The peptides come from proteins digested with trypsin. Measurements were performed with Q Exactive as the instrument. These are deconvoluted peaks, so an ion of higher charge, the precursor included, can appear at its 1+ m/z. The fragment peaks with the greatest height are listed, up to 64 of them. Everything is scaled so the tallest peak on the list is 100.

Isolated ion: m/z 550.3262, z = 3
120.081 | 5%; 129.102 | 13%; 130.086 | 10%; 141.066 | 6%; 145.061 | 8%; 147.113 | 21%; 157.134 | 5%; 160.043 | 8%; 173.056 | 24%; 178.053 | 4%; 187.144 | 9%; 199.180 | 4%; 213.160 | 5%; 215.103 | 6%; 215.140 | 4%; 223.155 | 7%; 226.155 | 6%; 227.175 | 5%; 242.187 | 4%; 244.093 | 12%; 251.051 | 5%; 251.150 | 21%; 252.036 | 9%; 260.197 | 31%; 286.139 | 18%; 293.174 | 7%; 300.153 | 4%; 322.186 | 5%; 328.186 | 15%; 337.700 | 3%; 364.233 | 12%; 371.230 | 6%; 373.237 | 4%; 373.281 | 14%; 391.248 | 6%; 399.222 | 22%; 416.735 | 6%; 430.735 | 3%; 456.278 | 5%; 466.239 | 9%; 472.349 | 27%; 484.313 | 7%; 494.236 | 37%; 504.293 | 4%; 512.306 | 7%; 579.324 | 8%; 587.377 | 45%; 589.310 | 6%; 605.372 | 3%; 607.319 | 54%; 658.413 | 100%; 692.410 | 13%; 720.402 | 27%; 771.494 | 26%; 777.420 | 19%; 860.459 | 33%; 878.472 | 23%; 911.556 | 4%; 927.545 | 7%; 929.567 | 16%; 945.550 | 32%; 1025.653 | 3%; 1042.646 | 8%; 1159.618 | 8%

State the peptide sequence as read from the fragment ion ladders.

The precursor appears at m/z 550.3262 with charge 3+; its neutral mass is 1647.957 Da.

y ladder as read from the C-terminus, with water plus a proton (19.018) as the base:
y1 147.113: +128.095 = K
y2 260.197: +113.084 = L/I
y3 373.281: +113.084 = L/I
y4 472.349: +99.068 = V
y5 587.377: +115.028 = D
y6 658.413: +71.036 = A
y7 771.494: +113.081 = L/I
y9 929.567: +158.073 = tentatively A + S, or G + T, order unknown
y10 1042.646: +113.079 = L/I
Last y ion to whole peptide (MH+): 606.32 = a gap (residues unknown)

The b ladder begins at 1.007 (a proton) and is read from the N-terminus:
b2 173.056: +172.049 = tentatively D + G, order unknown
b3 244.093: +71.037 = A
b5 494.236: +250.143 = tentatively H + L/I, order unknown
b6 607.319: +113.083 = L/I
b7 720.402: +113.083 = L/I
b8 777.420: +57.018 = G
b9 878.472: +101.052 = T

These singly charged ions give only part of the sequence: (172.049 Da)A(250.143 Da)LLGTLADVLLK. Each L may be isoleucine.

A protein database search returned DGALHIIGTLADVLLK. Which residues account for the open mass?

- DG: calculated 172.048, observed 172.049
- LH: calculated 250.143, observed 250.143
Total: 1647.956 Da calculated, 1647.957 Da from the precursor.

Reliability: 0.99
Annotation:
- y1-H2O, 129.102
- y1-NH3, 130.086
- a2, 145.061
- y1, 147.113
- b2, 173.056
- y3^2, 187.144
- int II-CO, 199.180
- int VL, 213.160
- int DV, 215.103
- int TL, 215.140
- int LH-CO, 223.155
- int II, 227.175
- y2-H2O, 242.187
- b3, 244.093
- int LH, 251.150
- y2, 260.197
- int ADV, 286.139
- int LAD, 300.153
- int ALH, 322.186
- int DVL, 328.186
- int LHI, 364.233
- y3, 373.281
- int LADV, 399.222
- b9-H2O^2, 430.735
- y9-H2O^2, 456.278
- a5, 466.239
- y4, 472.349
- b5, 494.236
- a6, 579.324
- y5, 587.377
- b12^2, 589.310
- b6, 607.319
- y6, 658.413
- a7, 692.410
- b7, 720.402
- y7, 771.494
- b8, 777.420
- b9-H2O, 860.459
- b9, 878.472
- y9-H2O, 911.556
- y9, 929.567
- y10, 1042.646
- b12-H2O, 1159.618